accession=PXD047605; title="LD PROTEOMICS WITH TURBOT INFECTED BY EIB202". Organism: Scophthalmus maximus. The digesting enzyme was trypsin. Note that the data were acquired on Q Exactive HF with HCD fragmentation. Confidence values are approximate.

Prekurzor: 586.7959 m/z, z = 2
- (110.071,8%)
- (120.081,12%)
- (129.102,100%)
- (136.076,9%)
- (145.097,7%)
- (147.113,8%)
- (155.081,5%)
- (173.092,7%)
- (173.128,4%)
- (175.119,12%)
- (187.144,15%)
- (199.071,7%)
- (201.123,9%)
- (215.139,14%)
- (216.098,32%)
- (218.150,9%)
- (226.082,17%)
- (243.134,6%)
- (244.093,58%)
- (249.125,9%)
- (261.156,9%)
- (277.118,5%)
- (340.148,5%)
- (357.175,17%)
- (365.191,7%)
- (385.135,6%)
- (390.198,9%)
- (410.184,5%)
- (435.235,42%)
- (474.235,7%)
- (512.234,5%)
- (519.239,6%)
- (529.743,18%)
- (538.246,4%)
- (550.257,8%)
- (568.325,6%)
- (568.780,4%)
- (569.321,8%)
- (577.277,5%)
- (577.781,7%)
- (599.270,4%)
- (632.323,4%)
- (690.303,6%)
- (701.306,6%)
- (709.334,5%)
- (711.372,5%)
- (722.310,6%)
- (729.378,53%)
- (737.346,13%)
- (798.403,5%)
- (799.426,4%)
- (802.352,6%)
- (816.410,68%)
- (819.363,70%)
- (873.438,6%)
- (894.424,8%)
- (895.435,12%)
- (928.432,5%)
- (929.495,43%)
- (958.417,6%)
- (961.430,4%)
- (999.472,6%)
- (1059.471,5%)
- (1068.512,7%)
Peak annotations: y1-H2O (129.102); y1 (147.113); y2-NH3 (201.123); internal-EI-CO (215.139); a2 (216.098); y2 (218.150); b2-H2O (226.082); internal-EI (243.134); b2 (244.093); b3-NH3 (340.148); b3 (357.175); y7 2+ (365.191); y4 (390.198); internal-PLEGD (512.234); y5 (519.239); y6 (632.323); y7-H2O (711.372); y7 (729.378); y8-H2O (798.403); y8 (816.410); y9 (929.495)
Suggested sequence: NEISPLEGDAK (99%)
Calculated monoisotopic mass: 1171.5721 Da
Precursor error: +4.4 ppm
Intensity explained: 54%
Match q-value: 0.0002
Precursor neutral mass: 1171.577 Da
Stretches of unproven order: N1-E2, G8-D9